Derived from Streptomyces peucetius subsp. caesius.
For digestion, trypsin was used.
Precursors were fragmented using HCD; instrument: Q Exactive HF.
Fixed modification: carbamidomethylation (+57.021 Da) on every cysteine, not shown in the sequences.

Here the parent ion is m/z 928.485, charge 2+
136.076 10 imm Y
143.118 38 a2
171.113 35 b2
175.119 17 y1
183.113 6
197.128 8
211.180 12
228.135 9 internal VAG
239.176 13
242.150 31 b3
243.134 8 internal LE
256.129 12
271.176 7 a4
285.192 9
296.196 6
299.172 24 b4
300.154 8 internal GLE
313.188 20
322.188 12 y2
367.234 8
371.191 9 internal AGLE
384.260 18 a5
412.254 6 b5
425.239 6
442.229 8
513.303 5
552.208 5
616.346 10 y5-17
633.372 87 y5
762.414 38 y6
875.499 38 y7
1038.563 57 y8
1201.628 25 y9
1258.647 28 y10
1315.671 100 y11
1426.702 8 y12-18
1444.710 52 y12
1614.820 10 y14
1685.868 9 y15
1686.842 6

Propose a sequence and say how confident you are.
AVAGLEGGYYIEPTIFR (near certain, 99%)